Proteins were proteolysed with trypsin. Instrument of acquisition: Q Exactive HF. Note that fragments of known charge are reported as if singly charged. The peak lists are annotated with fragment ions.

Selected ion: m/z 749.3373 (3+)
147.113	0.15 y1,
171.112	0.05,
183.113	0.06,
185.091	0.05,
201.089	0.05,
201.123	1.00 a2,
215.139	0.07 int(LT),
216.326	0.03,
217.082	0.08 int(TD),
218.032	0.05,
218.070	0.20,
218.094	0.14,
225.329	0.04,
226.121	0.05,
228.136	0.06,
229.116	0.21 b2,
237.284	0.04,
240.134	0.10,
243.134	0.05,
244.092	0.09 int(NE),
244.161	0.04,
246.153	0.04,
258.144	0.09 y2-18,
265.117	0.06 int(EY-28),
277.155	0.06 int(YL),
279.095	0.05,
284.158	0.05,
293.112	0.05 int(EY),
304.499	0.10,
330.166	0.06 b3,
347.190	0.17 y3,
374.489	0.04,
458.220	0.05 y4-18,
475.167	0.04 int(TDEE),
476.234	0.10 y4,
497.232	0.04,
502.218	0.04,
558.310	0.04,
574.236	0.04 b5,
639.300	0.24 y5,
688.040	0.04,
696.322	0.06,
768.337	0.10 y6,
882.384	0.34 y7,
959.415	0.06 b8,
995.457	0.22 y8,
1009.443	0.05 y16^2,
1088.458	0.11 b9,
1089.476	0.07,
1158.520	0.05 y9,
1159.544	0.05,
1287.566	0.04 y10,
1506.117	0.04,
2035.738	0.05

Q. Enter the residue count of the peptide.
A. 18 residues.

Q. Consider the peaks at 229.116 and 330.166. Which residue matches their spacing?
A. The distance between the peaks is 101.050, which fits the residue mass of threonine (T), 101.048.

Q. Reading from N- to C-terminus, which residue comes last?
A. That is lysine (K).

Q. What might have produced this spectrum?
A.
  DLTDEEKQEYLNEYEAEK (0.99)

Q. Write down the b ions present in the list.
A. b2, b3, b5, b8 and b9.

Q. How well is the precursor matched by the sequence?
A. The computed m/z is 749.3376; the error is therefore -0.4 ppm.

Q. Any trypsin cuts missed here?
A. Missed after K7; count 1.

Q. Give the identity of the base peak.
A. The ion a2 gives the peak at m/z 201.123; it corresponds to the first 2 residues (DL), charge 1+, minus CO.